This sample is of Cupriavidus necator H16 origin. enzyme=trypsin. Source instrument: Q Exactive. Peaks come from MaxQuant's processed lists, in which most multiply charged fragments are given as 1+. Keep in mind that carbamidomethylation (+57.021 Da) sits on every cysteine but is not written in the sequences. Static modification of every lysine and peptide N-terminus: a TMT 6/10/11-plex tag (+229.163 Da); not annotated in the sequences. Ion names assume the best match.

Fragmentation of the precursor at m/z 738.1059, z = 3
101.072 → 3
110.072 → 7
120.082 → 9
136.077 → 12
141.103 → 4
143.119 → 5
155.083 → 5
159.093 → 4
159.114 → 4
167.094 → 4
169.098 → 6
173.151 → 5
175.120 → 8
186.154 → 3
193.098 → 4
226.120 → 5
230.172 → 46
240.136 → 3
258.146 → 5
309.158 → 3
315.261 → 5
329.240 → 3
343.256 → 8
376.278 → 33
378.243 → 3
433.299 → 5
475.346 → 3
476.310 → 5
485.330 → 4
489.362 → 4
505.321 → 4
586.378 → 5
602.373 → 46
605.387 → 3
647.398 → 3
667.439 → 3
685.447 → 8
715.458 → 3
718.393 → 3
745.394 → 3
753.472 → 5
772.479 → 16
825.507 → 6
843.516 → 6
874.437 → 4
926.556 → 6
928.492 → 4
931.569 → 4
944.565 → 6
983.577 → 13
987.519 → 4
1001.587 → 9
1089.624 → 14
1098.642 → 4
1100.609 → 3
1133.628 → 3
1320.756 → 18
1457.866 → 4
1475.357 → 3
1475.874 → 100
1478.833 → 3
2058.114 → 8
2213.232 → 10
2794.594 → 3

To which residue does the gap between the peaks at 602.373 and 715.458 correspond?
It works out to 113.085, which fits leucine or isoleucine (L/I) (residue mass 113.084).

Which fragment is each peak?
  226.12 int. GPA
  230.17 whole tag
  240.14 int. PAA
  258.15 int. GVT
  329.24 b1
  376.28 y1
  485.33 b3
  505.32 y2
  586.38 b4
  602.37 y3
  667.44 b5-H2O
  685.45 b5
  715.46 y4
  772.48 b6
  825.51 b7-H2O
  843.52 b7
  926.56 b8-H2O
  944.57 b8
  983.58 b9-H2O
  1001.59 b9
  1098.64 b10

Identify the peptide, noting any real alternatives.
VGVTVSATGPAASLGIPEK (99%)